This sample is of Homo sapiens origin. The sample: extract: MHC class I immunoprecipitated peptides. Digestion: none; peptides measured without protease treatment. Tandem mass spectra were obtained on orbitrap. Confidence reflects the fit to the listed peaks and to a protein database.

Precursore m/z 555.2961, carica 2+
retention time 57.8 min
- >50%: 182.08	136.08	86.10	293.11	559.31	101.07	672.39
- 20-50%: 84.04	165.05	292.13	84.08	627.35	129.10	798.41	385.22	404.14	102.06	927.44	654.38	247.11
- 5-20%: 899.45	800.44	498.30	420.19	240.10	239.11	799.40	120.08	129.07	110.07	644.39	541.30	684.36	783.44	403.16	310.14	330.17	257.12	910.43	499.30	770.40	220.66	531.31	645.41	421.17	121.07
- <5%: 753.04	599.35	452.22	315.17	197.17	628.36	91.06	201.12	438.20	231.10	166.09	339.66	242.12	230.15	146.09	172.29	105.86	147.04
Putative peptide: KTESLIQQY (99%)
Mods: none; Calculated monoisotopic mass: 1108.5764 Da; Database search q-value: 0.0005; Source protein: Microtubule-actin cross-linking factor 1, isoforms 6/7 (MACF1, O94854); Species: Homo sapiens; Measured neutral mass: 1108.578 Da
Peak labels: 182.08 y1; 310.14 y2; 438.20 y3; 230.15 b2; 559.31 b5; 672.39 b6; 800.44 b7; 292.13 y2-H2O; 293.11 y2-NH3; 420.19 y3-H2O; 421.17 y3-NH3; 541.30 b5-H2O; 654.38 b6-H2O; 783.44 b7-NH3; 531.31 a5; 201.12 internal-SL; 231.10 internal-TE; 257.12 internal-QQ; 330.17 internal-ESL; 84.04 immonium E-H2O; 84.08 immonium K-NH3; 86.10 immonium L/I; 101.07 immonium Q; 102.06 immonium E; 136.08 immonium Y